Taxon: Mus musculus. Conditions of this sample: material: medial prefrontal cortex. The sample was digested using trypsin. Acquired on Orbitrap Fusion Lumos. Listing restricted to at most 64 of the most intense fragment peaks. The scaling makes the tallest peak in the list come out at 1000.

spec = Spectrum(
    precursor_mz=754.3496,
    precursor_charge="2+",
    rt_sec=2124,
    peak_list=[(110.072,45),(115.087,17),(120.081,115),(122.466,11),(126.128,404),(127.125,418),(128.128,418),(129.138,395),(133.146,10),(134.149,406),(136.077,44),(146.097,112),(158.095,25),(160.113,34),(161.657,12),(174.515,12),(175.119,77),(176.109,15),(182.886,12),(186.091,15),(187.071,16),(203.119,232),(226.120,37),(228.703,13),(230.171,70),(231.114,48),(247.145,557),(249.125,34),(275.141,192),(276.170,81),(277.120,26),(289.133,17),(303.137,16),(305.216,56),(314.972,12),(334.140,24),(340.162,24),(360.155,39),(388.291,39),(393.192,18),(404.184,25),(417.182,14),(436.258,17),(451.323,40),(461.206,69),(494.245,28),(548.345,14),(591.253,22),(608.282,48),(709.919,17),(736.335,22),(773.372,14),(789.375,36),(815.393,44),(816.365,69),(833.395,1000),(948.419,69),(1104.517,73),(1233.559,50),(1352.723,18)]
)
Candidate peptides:
- (+26)-TFEGVDPQNTSMR (90%)
PTMs: an acetaldehyde adduct on the N-terminus | Error: +4.9 ppm | Backbone bonds with an ion: 10 of 12 | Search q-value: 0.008 | Precursor neutral mass: 1506.685 Da
Ions assigned:
y1	175.119
y3	393.192
y4	494.245
y5	608.282
y6	736.335
y7	833.395
y8	948.419
y10	1104.517
y11	1233.559
b2	275.141
b3	404.184
b4	461.206
y1-17	158.095
y2-17	289.133
y5-17	591.253
y7-18	815.393
y7-17	816.365
a2	247.145
EG internal	187.071
PQ internal	226.120
FE-28 internal	249.125
FE internal	277.120
FEG internal	334.140
PQN internal	340.162
imm F	120.081